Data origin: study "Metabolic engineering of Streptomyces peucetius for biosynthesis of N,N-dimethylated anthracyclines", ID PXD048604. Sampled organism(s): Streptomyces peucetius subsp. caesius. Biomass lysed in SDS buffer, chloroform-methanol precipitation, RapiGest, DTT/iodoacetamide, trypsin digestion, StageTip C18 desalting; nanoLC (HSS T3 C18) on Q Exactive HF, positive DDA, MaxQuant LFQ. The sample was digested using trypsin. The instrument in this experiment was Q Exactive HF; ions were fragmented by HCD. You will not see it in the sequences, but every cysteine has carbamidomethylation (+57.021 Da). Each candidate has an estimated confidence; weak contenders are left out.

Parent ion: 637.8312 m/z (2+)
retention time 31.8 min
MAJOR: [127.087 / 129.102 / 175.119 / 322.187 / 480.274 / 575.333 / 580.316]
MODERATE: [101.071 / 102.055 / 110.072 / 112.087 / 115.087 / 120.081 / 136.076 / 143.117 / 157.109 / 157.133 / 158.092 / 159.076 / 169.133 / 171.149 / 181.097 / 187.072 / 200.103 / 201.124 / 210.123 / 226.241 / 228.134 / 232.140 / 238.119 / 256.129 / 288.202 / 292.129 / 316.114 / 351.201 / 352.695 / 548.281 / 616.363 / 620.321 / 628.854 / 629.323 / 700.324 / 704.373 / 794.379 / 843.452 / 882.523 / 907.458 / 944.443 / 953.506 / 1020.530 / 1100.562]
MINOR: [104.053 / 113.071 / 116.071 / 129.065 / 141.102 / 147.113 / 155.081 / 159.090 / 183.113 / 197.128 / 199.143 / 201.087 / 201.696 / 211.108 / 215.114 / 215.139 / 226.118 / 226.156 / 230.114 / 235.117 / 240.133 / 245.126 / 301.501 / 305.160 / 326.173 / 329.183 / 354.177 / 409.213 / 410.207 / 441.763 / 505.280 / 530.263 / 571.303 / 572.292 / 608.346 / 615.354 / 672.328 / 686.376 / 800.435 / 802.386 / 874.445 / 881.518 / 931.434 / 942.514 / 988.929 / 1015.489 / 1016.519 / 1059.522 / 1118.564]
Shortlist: {"DAEVREPFVGR": "99%"}
Mods: none | Molecular formula: C55H87N17O18 | Calculated mass: 1273.6415 Da | Precursor error: +5.0 ppm | Intensity explained: 37% | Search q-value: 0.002
Annotated peaks: 175.119: y1, 232.140: y2, 575.333: y5, 704.373: y6, 352.695: y6^2, 480.274: y8^2, 580.316: y10^2, 187.072: b2, 316.114: b3, 700.324: b6, 944.443: b8, 157.109: y1-H2O, 158.092: y1-NH3, 215.114: y2-NH3, 843.452: y7-NH3, 942.514: y8-NH3, 571.303: y10-H2O^2, 159.076: a2, 672.328: a6, 629.323: precursor-NH3^2, 102.055: imm. E, 112.087: imm. R-NH3, 120.081: imm. F